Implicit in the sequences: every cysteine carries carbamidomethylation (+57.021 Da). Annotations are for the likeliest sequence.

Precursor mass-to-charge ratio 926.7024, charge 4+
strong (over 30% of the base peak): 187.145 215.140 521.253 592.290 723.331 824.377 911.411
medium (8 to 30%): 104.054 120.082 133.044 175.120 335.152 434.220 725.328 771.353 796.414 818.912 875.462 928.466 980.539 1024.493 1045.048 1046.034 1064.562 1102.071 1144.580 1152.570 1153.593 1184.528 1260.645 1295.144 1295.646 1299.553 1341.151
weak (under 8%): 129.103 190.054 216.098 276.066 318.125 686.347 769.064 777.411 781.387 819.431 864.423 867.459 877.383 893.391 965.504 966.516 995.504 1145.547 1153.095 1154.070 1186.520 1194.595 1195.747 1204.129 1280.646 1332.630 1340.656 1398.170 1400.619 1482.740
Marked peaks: y1 +R (175.120); y2 +C (335.152); y3 +V (434.220); y4 +S (521.253); y5 +A (592.290); y6 +M (723.331); y7 +T (824.377); y8 +S (911.411); y9 +L (1024.493); y10 +C (1184.528); y11 +D (1299.553); y12 +T (1400.619); b2 +TL (215.140); b9 (965.504); b10 +V (1064.562); b12 +SE (1280.646); b15 2+ +NKN (818.912); b16 2+ +L (875.462); b18 2+ +PI (980.539); b19 2+ +E (1045.048); b20 2+ +N (1102.071); b23 2+ +TTD (1260.645); b24 2+ +C (1340.656); y2-NH3 (318.125); y8-H2O (893.391); b22-NH3 2+ (1194.595); b27-NH3 2+ (1482.740); a2 (187.145); internal NT (216.098); internal DC (276.066); Imm-M (104.054); Imm-F (120.082); Imm-C(cam) (133.044); b9 isotope (966.516); b24 2+ isotope (1341.151)
Sequence: TLSDATTKFVSENKNLPIENTTDCLSTMASVCR
Confidence: 0.99
Elemental formula: C153H255N43O57S3
Monoisotopic mass: 3702.7539 Da
Mass error: +7.2 ppm
Explained intensity: 77%
Bonds covered: 21 of 32
Protein's organism: Homo sapiens
Observed mass: 3702.780 Da

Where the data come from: The sample was prepared from Homo sapiens. The sample: extract: whole proteome; method: triplex SILAC (light/medium/heavy), basic reversed-phase fractionation, Q Exactive; silac mix: light DMSO, medium lenalidomide 1 uM, heavy lenalidomide 10 uM; fraction: 15. The digestion used trypsin. Which fragmentation method? HCD.